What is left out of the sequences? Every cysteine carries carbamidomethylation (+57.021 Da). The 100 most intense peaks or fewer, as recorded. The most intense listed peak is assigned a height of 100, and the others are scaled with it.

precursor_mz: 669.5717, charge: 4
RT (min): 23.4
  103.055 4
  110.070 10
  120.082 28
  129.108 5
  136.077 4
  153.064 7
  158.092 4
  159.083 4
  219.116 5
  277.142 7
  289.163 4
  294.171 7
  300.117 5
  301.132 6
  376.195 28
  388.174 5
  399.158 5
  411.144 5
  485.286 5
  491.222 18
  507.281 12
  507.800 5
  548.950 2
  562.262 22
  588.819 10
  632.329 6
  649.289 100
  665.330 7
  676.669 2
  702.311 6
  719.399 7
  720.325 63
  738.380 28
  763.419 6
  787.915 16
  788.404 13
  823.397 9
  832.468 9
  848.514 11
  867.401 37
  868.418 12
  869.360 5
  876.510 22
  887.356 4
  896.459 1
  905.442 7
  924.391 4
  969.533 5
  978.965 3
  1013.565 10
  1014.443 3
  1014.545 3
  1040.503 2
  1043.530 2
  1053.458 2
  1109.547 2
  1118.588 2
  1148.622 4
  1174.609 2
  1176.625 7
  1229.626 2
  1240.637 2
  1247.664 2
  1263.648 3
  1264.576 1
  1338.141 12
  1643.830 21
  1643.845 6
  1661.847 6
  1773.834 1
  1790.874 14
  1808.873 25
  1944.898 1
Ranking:
1. HRGPITTIHYSPDVSM(ox)FASADSNR | 0.99
Mods: oxidation on M16
Chemical formula: C114H175N35O38S
Calculated mass: 2674.2558 Da
Precursor error: +0.7 ppm
Backbone bonds with an ion: 16 of 23
Neutral mass: 2674.258 Da
Assigned peaks:
mz,ion
110.070,immonium H
120.082,immonium F
136.077,immonium Y
158.092,y1-NH3
277.142,b2-NH3
289.163,y2
294.171,b2
300.117,SPD internal
301.132,HY internal
376.195,y3
491.222,y4
507.281,b9^2
562.262,y5
588.819,b10^2
632.329,b11^2
649.289,y6
702.311,y7-H2O
720.325,y7
738.380,b13^2
763.419,b7
787.915,b14^2
848.514,a8
867.401,y8
876.510,b8
1013.565,b9
1014.443,y9
1176.625,b10
1263.648,b11
1338.141,p^2
1643.830,b15-H2O
1661.847,b15
1790.874,b16-H2O
1808.873,b16

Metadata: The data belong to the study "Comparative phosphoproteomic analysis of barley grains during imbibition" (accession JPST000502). Conditions of this sample: organism: Hordeum vulgare; strain: Golden Promise; material: embryo; extract: phosphopeptide enrichment (HAMMOC, titania). Digestion of the proteins employed trypsin. The instrument used was TripleTOF 5600.